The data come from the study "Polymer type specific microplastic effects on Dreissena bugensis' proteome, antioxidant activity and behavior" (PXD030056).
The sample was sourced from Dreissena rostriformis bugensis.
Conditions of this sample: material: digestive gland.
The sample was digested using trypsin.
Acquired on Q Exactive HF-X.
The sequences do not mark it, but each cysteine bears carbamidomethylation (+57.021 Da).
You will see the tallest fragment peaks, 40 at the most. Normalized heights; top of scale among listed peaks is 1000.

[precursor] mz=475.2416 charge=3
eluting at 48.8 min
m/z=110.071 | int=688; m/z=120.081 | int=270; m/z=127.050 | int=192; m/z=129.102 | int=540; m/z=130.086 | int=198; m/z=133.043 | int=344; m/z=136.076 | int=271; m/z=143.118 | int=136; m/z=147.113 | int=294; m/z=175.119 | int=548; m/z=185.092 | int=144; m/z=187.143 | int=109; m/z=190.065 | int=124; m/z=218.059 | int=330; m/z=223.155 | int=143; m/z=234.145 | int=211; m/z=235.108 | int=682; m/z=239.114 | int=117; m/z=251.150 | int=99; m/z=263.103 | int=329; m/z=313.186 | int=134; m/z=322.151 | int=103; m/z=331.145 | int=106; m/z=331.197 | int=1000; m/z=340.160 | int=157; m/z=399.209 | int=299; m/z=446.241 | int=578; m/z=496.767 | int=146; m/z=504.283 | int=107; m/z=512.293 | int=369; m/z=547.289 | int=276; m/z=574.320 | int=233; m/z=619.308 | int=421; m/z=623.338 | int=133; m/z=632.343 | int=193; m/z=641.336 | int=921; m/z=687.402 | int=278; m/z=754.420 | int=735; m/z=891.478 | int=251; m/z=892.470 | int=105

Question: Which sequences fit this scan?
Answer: CGITTHIEISHR, probability 0.99

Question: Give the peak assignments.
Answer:
mz,ion
110.071,Imm-H
133.043,a1
175.119,y1
190.065,a2
218.059,b2
223.155,int. HI-CO
239.114,int. TH
251.150,int. HI
322.151,int. TTH-H2O
331.145,b3
340.160,int. TTH
399.209,y3
446.241,y7^2
496.767,y8^2
512.293,y4
547.289,y9^2
632.343,y11^2
641.336,y5
754.420,y6
891.478,y7

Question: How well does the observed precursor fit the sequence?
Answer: Against the calculated m/z of 475.2419, the error is -0.6 ppm.

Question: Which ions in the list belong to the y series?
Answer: y1, y3, y4, y5, y6, y7, y8, y9 and y11.